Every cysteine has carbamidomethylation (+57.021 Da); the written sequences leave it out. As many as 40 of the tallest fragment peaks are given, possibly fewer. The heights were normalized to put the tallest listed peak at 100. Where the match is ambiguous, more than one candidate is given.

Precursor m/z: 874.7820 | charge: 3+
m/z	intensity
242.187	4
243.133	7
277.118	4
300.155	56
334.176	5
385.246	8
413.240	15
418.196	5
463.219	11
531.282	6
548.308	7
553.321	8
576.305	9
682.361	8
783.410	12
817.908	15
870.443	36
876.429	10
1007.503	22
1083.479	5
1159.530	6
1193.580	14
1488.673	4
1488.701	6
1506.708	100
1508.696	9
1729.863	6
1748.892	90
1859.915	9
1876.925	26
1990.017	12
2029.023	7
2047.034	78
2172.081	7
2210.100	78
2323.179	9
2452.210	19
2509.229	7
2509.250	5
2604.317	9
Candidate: LGELYGLELKPSEWHSTEGHALR
Reliability: high, 99%
Could also be: none
Modified residues: none
Precursor error: +0.1 ppm
Backbone bonds with an ion: 15 of 22
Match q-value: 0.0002
Protein: Uncharacterized protein (SMACR_01839, A0A8S9A0M4)
Protein positions: 118-140
Taxon: Sordaria macrospora
Residues the ladder does not order: E8-L9, P11-E13, G19-R23
Fragment matches: 553.321 [y5], 682.361 [y6], 783.410 [y7], 870.443 [y8], 1007.503 [y9], 1193.580 [y10], 1506.708 [y13], 817.908 [y14++], 1876.925 [y16], 1990.017 [y17], 2047.034 [y18], 2210.100 [y19], 2323.179 [y20], 2452.210 [y21], 2509.250 [y22], 300.155 [b3], 413.240 [b4], 576.305 [b5], 1488.701 [y13-H2O], 1729.863 [y15-H2O], 1859.915 [y16-NH3], 2029.023 [y18-H2O], 385.246 [a4], 548.308 [a5], 242.187 [internal LK], 243.133 [internal EL], 334.176 [internal LYG], 463.219 [internal GELY]

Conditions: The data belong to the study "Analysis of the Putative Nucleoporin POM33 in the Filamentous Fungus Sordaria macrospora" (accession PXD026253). Organism: Sordaria macrospora. Conditions of this sample: material: mycelium; medium: biomalt maize medium (BMM), liquid; time: 3 days growth; extract: anti-TagRFP-T pulldown, in-gel tryptic digest. Proteins were digested with trypsin. Analysis was carried out on Q Exactive HF. The software merged each recognised isotope cluster into one peak at charge 1.